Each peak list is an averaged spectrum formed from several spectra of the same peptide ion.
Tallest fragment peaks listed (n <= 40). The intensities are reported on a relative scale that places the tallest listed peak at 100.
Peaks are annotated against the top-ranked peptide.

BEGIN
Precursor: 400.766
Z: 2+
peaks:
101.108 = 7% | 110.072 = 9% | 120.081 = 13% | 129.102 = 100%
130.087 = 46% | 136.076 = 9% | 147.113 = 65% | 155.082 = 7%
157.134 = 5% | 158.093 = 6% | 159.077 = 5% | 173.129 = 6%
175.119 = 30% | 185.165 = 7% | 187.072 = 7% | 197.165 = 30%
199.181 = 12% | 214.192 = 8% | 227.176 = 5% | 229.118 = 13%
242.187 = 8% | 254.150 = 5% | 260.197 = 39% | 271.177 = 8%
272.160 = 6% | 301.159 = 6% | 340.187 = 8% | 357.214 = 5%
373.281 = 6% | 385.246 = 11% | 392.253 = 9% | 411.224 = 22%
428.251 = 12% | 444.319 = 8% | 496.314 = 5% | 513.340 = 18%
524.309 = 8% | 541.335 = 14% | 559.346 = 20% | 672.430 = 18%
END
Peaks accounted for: 147.113 [y1 +K], 260.197 [y2 +I], 373.281 [y3 +I], 444.319 [y4 +A], 559.346 [y5 +D], 672.430 [y6 +I], 242.187 [b2 +KI], 357.214 [b3 +D], 428.251 [b4 +A], 541.335 [b5 +I], 129.102 [y1-H2O], 130.087 [y1-NH3], 340.187 [b3-NH3], 411.224 [b4-NH3], 524.309 [b5-NH3], 101.108 [a1], 214.192 [a2], 513.340 [a5], 392.253 [parent-NH3++], 159.077 [internal DA-CO], 187.072 [internal DA], 199.181 [internal II-CO], 227.176 [internal II], 229.118 [internal ID]
Sequences that fit:
1) KIDAIIK (firm, 99%)
Modified residues: none | Calculated monoisotopic mass: 799.5167 Da | Intensity explained: 74% | Bond coverage: 6 of 6 | Source protein: Nitrogen regulatory protein P-II 1 (glnB, P0A9Z1) | Residues: 3-9 | Species: Escherichia coli | Residues whose order the peaks leave open: none

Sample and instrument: Taxon: Escherichia coli. Fragmentation mode: HCD.